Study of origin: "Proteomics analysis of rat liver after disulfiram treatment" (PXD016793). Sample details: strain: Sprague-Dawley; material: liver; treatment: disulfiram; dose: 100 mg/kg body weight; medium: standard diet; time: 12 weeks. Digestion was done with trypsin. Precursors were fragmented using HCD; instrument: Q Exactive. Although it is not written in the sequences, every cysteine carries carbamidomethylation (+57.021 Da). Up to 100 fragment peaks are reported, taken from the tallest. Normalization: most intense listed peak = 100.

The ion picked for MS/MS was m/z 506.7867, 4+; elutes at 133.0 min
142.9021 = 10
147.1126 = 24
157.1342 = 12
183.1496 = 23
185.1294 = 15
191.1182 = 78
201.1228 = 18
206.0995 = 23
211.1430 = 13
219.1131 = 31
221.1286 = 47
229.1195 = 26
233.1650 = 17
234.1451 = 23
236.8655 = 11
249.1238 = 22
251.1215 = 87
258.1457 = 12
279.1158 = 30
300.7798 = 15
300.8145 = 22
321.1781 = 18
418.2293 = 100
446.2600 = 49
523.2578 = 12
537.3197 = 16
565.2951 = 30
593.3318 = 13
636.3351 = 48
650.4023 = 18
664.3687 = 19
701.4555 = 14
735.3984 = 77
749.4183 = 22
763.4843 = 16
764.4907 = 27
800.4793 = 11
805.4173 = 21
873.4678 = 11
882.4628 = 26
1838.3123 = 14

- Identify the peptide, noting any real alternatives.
  1. EKAPEHIPLLFIAFPSSK (99%)

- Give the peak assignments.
  y1 (147.1126) | y2 (234.1451) | b2 (258.1457) | y3 (321.1781) | y4 (418.2293) | y5 (565.2951) | y6 (636.3351) | y7 (749.4183) | b7 (805.4173)

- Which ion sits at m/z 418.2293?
  That's y4 at m/z 418.2293, in other words the last 4 residues (PSSK), charge 1+.

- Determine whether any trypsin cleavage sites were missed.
  Missed cleavage count: 1; located after K2.

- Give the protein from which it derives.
  All-trans-retinol 13,14-reductase (Retsat, A0ABK0LTG2), residues 428 to 445.

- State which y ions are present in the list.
  y1, y2, y3, y4, y5, y6 and y7.